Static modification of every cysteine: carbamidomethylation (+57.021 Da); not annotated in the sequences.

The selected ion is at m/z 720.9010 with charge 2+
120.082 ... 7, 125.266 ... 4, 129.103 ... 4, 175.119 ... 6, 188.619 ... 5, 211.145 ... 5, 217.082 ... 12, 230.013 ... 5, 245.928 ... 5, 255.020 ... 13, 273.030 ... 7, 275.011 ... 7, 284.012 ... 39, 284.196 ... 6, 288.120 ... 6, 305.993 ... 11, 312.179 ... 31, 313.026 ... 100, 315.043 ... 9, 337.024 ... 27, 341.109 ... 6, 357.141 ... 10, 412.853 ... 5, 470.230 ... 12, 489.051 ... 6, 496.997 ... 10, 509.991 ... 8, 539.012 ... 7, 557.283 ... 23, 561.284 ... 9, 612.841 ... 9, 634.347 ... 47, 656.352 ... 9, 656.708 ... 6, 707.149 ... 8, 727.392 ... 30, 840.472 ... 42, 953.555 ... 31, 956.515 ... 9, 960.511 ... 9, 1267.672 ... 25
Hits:
  SEASIIIAVSSAHR [99%]
Mods: none
Elemental formula: C61H105N19O21
Calculated monoisotopic mass: 1439.7732 Da
Error: +9.9 ppm
Matched intensity: 34%
Bonds covered: 9 of 13
Order taken from the database: S1-E2, S4-I5, S10-A12
Peak labels:
120.082 ... 7 "unknown", 125.266 ... 4 "unknown", 129.103 ... 4 "unknown", 175.119 ... 6 "y1+", 188.619 ... 5 "unknown", 211.145 ... 5 "unknown", 217.082 ... 12 "b2+", 230.013 ... 5 "unknown", 245.928 ... 5 "unknown", 255.020 ... 13 "unknown", 273.030 ... 7 "unknown", 275.011 ... 7 "unknown", 284.012 ... 39 "unknown", 284.196 ... 6 "int(IAV)", 288.120 ... 6 "b3+", 305.993 ... 11 "unknown", 312.179 ... 31 "y2+", 313.026 ... 100 "unknown", 315.043 ... 9 "unknown", 337.024 ... 27 "unknown", 341.109 ... 6 "unknown", 357.141 ... 10 "b4-H2O+", 412.853 ... 5 "unknown", 470.230 ... 12 "b5-H2O+", 489.051 ... 6 "unknown", 496.997 ... 10 "unknown", 509.991 ... 8 "unknown", 539.012 ... 7 "unknown", 557.283 ... 23 "y5+", 561.284 ... 9 "unknown", 612.841 ... 9 "unknown", 634.347 ... 47 "unknown", 656.352 ... 9 "y6+", 656.708 ... 6 "unknown", 707.149 ... 8 "unknown", 727.392 ... 30 "y7+", 840.472 ... 42 "y8+", 953.555 ... 31 "y9+", 956.515 ... 9 "unknown", 960.511 ... 9 "unknown", 1267.672 ... 25 "unknown"

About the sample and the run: Taxonomy: Homo sapiens. Fragmented using HCD.